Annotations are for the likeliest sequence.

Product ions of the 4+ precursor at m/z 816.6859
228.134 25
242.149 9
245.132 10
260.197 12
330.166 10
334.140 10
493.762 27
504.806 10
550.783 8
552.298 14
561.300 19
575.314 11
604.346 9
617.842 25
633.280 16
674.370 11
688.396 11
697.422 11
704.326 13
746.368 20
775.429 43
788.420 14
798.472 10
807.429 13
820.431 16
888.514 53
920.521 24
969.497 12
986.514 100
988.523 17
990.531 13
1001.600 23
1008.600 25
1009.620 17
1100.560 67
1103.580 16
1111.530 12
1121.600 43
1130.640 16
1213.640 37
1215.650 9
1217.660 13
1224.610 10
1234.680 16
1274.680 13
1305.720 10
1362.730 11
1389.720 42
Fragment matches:
260.197  y2
674.370  y6
788.420  y7
986.514  y9
493.762  y9^2+
1100.560  y10
550.783  y10^2+
1213.640  y11
228.134  b2
807.429  b7
920.521  b8
1121.600  b10
561.300  b10^2+
1234.680  b11
617.842  b11^2+
1305.720  b12
1362.730  b13
969.497  b18^2+
990.531  b9-NH3
1103.580  b10-H2O
552.298  b10-H2O^2+
1217.660  b11-NH3
242.149  int(LAG)
330.166  int(SEI)
334.140  int(GFE)
ID: LNLIHSEISNLAGFEVEAIINPTNADIDLK (90%)
Elemental formula: C145H235N37O48; Error: +1.8 ppm; Share of listed intensity explained: 57%; From protein: Isoform 2 of Core histone macro-H2A.1 (Macroh2a1, Q9QZQ8-1); Position in protein: 197-226; Precursor neutral mass: 3262.714 Da; Order not shown by the fragments: L1-N2, L3-E7, S9-N10, F14-A18, P22-T23, A25-D28, L29-K30

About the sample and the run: Species: Mus musculus. Experimental condition: material: brain. Digestion of the proteins employed trypsin. Measured on Q Exactive.